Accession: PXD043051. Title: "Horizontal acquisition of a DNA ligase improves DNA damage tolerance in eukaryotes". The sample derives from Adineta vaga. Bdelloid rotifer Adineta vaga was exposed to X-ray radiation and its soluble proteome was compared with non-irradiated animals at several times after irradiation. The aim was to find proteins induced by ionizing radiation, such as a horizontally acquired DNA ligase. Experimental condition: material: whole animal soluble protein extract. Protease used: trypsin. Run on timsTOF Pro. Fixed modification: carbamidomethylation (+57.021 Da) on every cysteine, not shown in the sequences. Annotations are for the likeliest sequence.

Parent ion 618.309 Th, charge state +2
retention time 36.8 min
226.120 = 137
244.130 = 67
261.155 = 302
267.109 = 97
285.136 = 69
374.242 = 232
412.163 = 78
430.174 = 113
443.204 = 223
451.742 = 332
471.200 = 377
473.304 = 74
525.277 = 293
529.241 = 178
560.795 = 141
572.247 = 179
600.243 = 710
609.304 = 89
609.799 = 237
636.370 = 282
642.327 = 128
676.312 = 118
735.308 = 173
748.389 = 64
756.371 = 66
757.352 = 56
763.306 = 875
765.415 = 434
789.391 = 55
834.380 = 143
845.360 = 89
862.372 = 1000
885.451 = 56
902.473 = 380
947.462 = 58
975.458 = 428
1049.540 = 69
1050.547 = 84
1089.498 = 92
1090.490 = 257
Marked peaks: 862.372: b7 | 763.306: b6 | 600.243: b5 | 765.415: y6 | 975.458: b8 | 902.473: y7 | 471.200: b4 | 451.742: y7^2+ | 261.155: y2 | 525.277: y8^2+ | 636.370: y5 | 609.799: parent-17^2+ | 374.242: y3 | 443.204: a4 | 572.247: a5 | 529.241: internal HEYV | 735.308: a6 | 834.380: a7 | 560.795: y9^2+ | 430.174: internal HEY | 267.109: internal HE | 1089.498: b9 | 609.304: parent-18^2+ | 1050.547: y8 M+1 | 412.163: internal HEY-18 | 473.304: y4 | 1049.540: y8 | 285.136: internal FH | 244.130: y2-17 | 748.389: y6-17 | 947.462: a8 | 885.451: y7-17
Assignment: DAFHEYVINK
Est. probability: 0.99
Not ruled out: -
Modifications: none
Formula: C57H82N14O17
Calculated monoisotopic mass: 1234.5982 Da
Explained intensity: 90%
Backbone bonds with an ion: 9 of 9
Residues whose order the peaks leave open: none